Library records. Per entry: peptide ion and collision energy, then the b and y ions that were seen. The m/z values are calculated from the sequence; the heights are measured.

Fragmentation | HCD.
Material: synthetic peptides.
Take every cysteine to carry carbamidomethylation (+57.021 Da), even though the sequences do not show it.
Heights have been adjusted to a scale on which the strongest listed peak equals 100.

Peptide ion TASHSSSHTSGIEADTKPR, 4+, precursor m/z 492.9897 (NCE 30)
#1 173.092/22 = b2
#2 175.119/15 = y1
#3 251.161/100 = y4²⁺
#4 272.172/70 = y2
#5 344.193/25 = y6²⁺
#6 398.173/24 = b8²⁺
#7 400.267/11 = y3
#8 448.696/23 = b9²⁺
#9 501.314/29 = y4
#10 520.723/16 = b11²⁺
#11 524.925/21 = y15³⁺
#12 537.283/27 = y10²⁺
#13 570.612/22 = y16³⁺
#14 577.265/21 = b12²⁺
#15 587.807/39 = y11²⁺
#16 599.622/27 = y17³⁺
#17 616.341/24 = y5
#18 641.787/34 = b13²⁺
#19 677.305/13 = b14²⁺
#20 687.378/13 = y6
#21 734.819/37 = b15²⁺
#22 816.421/21 = y7

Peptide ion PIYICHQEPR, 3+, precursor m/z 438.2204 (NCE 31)
#1 175.119/50 = y1
#2 211.144/56 = b2
#3 272.172/83 = y2
#4 413.685/45 = y6²⁺
#5 470.227/36 = y7²⁺
#6 529.273/65 = y4
#7 551.759/100 = y8²⁺
#8 608.301/62 = y9²⁺
#9 666.332/50 = y5
#10 826.362/82 = y6

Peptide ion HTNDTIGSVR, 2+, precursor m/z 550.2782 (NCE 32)
#1 175.119/20 = y1
#2 239.114/48 = b2
#3 274.187/2 = y2
#4 353.157/2 = b3
#5 361.219/2 = y3
#6 418.241/14 = y4
#7 468.184/7 = b4
#8 531.325/10 = y5
#9 569.231/3 = b5
#10 632.373/41 = y6
#11 682.315/2 = b6
#12 739.337/2 = b7
#13 747.400/19 = y7
#14 826.369/3 = b8
#15 861.442/88 = y8
#16 962.490/100 = y9

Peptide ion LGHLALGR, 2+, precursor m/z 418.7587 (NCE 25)
#1 171.113/2 = b2
#2 175.119/2 = y1
#3 232.140/4 = y2
#4 308.172/34 = b3
#5 333.706/100 = y6²⁺
#6 345.224/8 = y3
#7 362.217/42 = y7²⁺
#8 416.262/47 = y4
#9 421.256/8 = b4
#10 492.293/4 = b5
#11 529.346/42 = y5
#12 605.377/1 = b6
#13 662.398/1 = b7
#14 666.405/3 = y6
#15 723.426/3 = y7

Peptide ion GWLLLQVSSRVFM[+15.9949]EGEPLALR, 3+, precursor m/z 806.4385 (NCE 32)
#1 175.119/23 = y1
#2 244.108/100 = b2
#3 285.192/4 = y5²⁺
#4 288.203/6 = y2
#5 357.192/82 = b3
#6 359.240/4 = y3
#7 470.276/26 = b4
#8 472.324/2 = y4
#9 569.377/57 = y5
#10 570.830/2 = b10²⁺
#11 583.360/9 = b5
#12 698.420/6 = y6
#13 711.419/3 = b6
#14 717.382/5 = y12²⁺
#15 755.441/20 = y7
#16 760.898/11 = y13²⁺
#17 804.414/42 = y14²⁺
#18 810.487/3 = b7
#19 853.948/40 = y15²⁺
#20 860.448/2 = b15²⁺
#21 884.484/11 = y8
#22 917.978/65 = y16²⁺
#23 974.520/61 = y17²⁺
#24 1031.062/35 = y18²⁺
#25 1065.556/1 = b19²⁺
#26 1087.604/13 = y19²⁺
#27 1140.652/3 = b10
#28 1178.587/4 = y10
#29 1239.721/4 = b11
#30 1386.789/2 = b12

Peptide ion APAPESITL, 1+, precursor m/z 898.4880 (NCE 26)
#1 169.097/5 = b2
#2 233.150/2 = y2
#3 240.134/3 = b3
#4 337.187/2 = b4
#5 346.234/1 = y3
#6 433.266/2 = y4
#7 466.230/16 = b5
#8 553.262/14 = b6
#9 562.308/1 = y5
#10 659.361/100 = y6
#11 666.346/63 = b7
#12 730.398/13 = y7
#13 767.393/20 = b8
#14 827.451/8 = y8

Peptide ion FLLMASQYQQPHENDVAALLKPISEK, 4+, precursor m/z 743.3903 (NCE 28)
#1 147.113/6 = y1
#2 261.160/100 = b2
#3 363.187/3 = y3
#4 374.244/42 = b3
#5 464.297/3 = y8²⁺
#6 499.816/3 = y9²⁺
#7 505.284/5 = b4
#8 535.334/3 = y10²⁺
#9 555.305/3 = y15³⁺
#10 573.324/14 = y5
#11 576.321/6 = b5
#12 584.869/3 = y11²⁺
#13 587.656/4 = y16³⁺
#14 630.342/6 = y17³⁺
#15 663.353/3 = b6
#16 673.029/6 = y18³⁺
#17 701.419/3 = y6
#18 727.383/24 = y19³⁺
#19 770.069/11 = y20³⁺
#20 799.080/66 = y21³⁺
#21 800.079/17 = b21³⁺
#22 814.503/10 = y7
#23 822.759/91 = y22³⁺
#24 832.454/6 = y15²⁺
#25 866.439/65 = y23³⁺
#26 880.981/39 = y16²⁺
#27 899.135/4 = b24³⁺
#28 904.134/47 = y24³⁺
#29 942.149/3 = b25³⁺
#30 945.010/9 = y17²⁺
#31 998.624/6 = y9
#32 1009.039/7 = y18²⁺
#33 1069.662/5 = y10
#34 1090.571/14 = y19²⁺
#35 1154.600/4 = y20²⁺
#36 1198.116/5 = y21²⁺
#37 1233.635/9 = y22²⁺

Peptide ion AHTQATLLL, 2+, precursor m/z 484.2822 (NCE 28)
#1 132.102/42 = y1
#2 209.103/3 = b2
#3 245.186/41 = y2
#4 305.651/8 = b6²⁺
#5 310.151/3 = b3
#6 358.270/1 = y3
#7 362.193/7 = b7²⁺
#8 438.210/7 = b4
#9 509.247/13 = b5
#10 610.294/41 = b6
#11 723.378/100 = b7
#12 836.462/30 = b8

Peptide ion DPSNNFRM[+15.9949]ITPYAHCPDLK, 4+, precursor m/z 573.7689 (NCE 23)
#1 147.113/9 = y1
#2 213.087/25 = b2
#3 260.197/87 = y2
#4 300.119/4 = b3
#5 472.277/3 = y4
#6 502.237/2 = y8²⁺
#7 539.934/4 = y13³⁺
#8 546.251/12 = b9²⁺
#9 550.763/42 = y9²⁺
#10 554.256/4 = b14³⁺
#11 588.957/12 = y14³⁺
#12 596.774/25 = b10²⁺
#13 601.287/10 = y10²⁺
#14 607.600/8 = b15³⁺
#15 626.971/15 = y15³⁺
#16 632.307/4 = y5
#17 639.951/10 = b16³⁺
#18 657.829/3 = y11²⁺
#19 664.985/23 = y16³⁺
#20 678.293/55 = b17³⁺
#21 693.996/100 = y17³⁺
#22 726.347/9 = y18³⁺
#23 731.347/10 = y12²⁺
#24 769.366/8 = y6
#25 910.896/9 = b15²⁺

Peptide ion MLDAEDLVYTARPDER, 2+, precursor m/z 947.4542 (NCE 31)
#1 175.119/16 = y1
#2 245.132/2 = b2
#3 304.162/100 = y2
#4 360.159/5 = b3
#5 504.249/2 = y8²⁺
#6 516.241/11 = y4
#7 610.325/35 = y10²⁺
#8 667.839/12 = y11²⁺
#9 675.265/7 = b6
#10 767.878/49 = y13²⁺
#11 788.349/4 = b7
#12 825.392/7 = y14²⁺
#13 844.427/6 = y7
#14 1007.490/7 = y8
#15 1106.559/2 = y9
#16 1378.667/4 = b12
#17 1590.747/29 = b14

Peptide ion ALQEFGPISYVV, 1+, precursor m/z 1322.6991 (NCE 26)
#1 185.128/2 = b2
#2 217.155/3 = y2
#3 313.187/12 = b3
#4 380.218/3 = y3
#5 442.230/23 = b4
#6 467.250/7 = y4
#7 589.298/38 = b5
#8 646.320/45 = b6
#9 677.387/99 = y6
#10 734.408/75 = y7
#11 743.372/13 = b7
#12 856.456/100 = b8
#13 881.477/43 = y8
#14 943.488/60 = b9
#15 1010.519/9 = y9
#16 1106.552/60 = b10
#17 1138.578/12 = y10
#18 1205.620/89 = b11